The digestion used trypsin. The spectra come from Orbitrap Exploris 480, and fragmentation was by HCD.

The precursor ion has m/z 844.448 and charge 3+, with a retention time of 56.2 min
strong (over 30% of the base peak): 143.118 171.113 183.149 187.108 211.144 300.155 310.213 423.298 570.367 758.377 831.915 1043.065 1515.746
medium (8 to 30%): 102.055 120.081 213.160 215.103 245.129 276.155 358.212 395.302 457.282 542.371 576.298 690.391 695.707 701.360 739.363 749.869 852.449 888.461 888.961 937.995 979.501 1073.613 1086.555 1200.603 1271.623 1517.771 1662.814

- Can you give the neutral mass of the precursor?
  Multiplying (m/z − 1.00728) by 3 gives a neutral mass of 2530.322 Da.

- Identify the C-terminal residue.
  Lysine, symbol K.

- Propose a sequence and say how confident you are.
  GLEFPIVIFPFANSFIYGKDEK
Confidence: 0.99

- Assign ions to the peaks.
  102.055 (Imm-E), 120.081 (Imm-F), 143.118 (a(2)), 171.113 (b(2)), 183.149 (internal PI-CO), 211.144 (internal PI), 213.160 (internal IV), 245.129 (internal FP), 276.155 (y(2)), 300.155 (b(3)), 310.213 (internal PIV), 358.212 (internal FPI), 423.298 (internal PIVI), 457.282 (internal FPIV), 570.367 (internal PIVIF), 576.298 (y(5)), 739.363 (y(6)), 749.869 (y(13)-NH3²⁺), 758.377 (y(13)²⁺), 831.915 (y(14)²⁺), 852.449 (y(7)), 888.461 (y(15)²⁺), 888.961 (y(15)²⁺ M+1), 937.995 (y(16)²⁺), 1043.065 (y(18)²⁺), 1086.555 (y(9)), 1200.603 (y(10)), 1271.623 (y(11)), 1515.746 (y(13)), 1662.814 (y(14))